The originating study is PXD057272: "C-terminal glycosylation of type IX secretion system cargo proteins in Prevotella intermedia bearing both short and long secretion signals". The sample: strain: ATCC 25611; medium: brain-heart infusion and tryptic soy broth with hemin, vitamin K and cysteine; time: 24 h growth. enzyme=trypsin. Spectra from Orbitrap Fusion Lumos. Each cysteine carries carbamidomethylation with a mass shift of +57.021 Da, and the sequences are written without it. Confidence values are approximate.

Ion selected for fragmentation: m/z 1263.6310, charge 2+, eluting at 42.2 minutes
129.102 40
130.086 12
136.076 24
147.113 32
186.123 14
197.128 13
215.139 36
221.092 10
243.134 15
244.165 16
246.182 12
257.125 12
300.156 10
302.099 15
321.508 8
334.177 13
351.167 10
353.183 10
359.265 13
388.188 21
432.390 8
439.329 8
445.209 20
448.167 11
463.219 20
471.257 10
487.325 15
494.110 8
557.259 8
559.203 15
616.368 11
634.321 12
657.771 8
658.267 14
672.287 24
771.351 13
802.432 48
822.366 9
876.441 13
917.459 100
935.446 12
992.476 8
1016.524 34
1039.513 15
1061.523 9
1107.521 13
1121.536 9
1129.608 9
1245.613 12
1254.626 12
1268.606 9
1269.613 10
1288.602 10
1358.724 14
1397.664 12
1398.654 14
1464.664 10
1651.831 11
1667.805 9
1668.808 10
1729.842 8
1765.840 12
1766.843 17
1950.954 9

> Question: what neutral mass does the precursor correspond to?
Multiplying (m/z − 1.00728) by 2 gives a neutral mass of 2525.247 Da.

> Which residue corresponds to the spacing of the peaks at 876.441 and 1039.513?
Difference 163.072, in line with tyrosine (Y) (residue mass 163.063).

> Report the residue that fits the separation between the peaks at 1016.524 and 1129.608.
It works out to 113.084, which fits leucine or isoleucine (L/I) (residue mass 113.084).

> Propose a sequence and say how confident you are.
EIYGLGKDYETQIVN(deam)GEEQIVK
Certainty: high

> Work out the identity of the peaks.
129.102: y1-H2O
130.086: y1-NH3
136.076: imm Y
147.113: y1
186.123: int. GK
215.139: a2
221.092: int. YG
243.134: b2
246.182: y2
302.099: int. N(deam)GE
334.177: int. IYG
359.265: y3
388.188: b3-H2O
445.209: b4-H2O
463.219: b4
487.325: y4
616.368: y5
802.432: y7
876.441: b8
917.459: y8
1016.524: y9
1039.513: b9
1129.608: y10
1254.626: p-H2O++
1269.613: b11
1358.724: y12
1397.664: b12
1765.840: y15
1766.843: y15 13C
1950.954: y17

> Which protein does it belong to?
Fibronectin type-III domain-containing protein (CLI71_05850, A0A2A6EFQ7), residues 171 to 192.